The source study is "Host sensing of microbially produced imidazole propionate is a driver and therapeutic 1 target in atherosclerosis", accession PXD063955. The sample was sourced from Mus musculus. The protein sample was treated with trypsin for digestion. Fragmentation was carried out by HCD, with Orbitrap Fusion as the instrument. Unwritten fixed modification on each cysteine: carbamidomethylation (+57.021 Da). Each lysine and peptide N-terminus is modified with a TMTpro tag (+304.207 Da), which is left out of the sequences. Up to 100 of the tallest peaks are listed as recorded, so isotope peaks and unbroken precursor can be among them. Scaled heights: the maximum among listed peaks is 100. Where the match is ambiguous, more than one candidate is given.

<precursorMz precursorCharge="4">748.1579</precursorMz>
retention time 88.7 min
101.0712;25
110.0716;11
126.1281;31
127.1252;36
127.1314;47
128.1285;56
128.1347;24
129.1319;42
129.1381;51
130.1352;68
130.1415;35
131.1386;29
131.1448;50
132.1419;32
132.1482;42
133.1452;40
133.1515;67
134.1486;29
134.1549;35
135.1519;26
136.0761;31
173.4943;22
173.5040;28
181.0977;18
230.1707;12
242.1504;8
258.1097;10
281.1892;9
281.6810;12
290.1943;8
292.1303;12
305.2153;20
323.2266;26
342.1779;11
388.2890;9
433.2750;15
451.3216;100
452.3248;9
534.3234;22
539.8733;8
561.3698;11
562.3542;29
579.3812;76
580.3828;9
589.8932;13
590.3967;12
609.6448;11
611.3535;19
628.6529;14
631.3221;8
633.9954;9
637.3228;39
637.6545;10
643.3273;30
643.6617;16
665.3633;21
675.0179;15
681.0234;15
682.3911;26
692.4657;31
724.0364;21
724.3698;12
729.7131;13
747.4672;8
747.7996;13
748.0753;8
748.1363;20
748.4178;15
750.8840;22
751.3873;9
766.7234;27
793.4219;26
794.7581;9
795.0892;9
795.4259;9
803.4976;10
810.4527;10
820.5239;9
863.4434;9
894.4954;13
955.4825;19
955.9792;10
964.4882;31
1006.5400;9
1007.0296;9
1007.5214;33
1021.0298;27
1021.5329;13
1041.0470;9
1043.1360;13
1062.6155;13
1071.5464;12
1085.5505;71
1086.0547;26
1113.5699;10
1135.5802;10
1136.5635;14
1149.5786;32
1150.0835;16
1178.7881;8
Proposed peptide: QTMQVDEHARPQTTLEQLQK, probability 0.99
Calculated monoisotopic mass: 2988.5948 Da; Share of listed intensity explained: 75%; Cleavages seen: 15 of 19; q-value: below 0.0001; Protein: 3-ketoacyl-CoA thiolase, mitochondrial (Acaa2, Q8BWT1); Location: 215-234; Residues whose order the peaks leave open: V5-D6, H8-R10, P11-Q12
Interpreted peaks:
451.32: y1
579.38: y2
290.19: y2(2+)
692.47: y3
820.52: y4
433.28: b1
534.32: b2
665.36: b3
793.42: b4
1007.52: b6
1136.56: b7
750.88: b10(2+)
863.44: b12(2+)
609.64: b13(3+)
964.49: b14(2+)
643.33: b14(3+)
1021.03: b15(2+)
681.02: b15(3+)
1085.55: b16(2+)
724.04: b16(3+)
1149.58: b17(2+)
766.72: b17(3+)
561.37: y2-18
562.35: y2-17
281.68: y2-17(2+)
803.50: y4-17
1041.05: y15-17(2+)
955.48: b14-18(2+)
242.15: internal-QL
258.11: internal-EQ
101.07: Q immonium
110.07: H immonium
305.22: intact tag
126.13: reporter
127.13: reporter
127.13: reporter
128.13: reporter
128.13: reporter
129.13: reporter
129.14: reporter
130.14: reporter
130.14: reporter
131.14: reporter
131.14: reporter
132.14: reporter
132.15: reporter
133.15: reporter
133.15: reporter
134.15: reporter
134.15: reporter
135.15: reporter
452.32: y1 isotope
580.38: y2 isotope
643.66: b14(3+) isotope
724.37: b16(3+) isotope
751.39: b10(2+) isotope
955.98: b14-18(2+) isotope
1021.53: b15(2+) isotope
1086.05: b16(2+) isotope
1150.08: b17(2+) isotope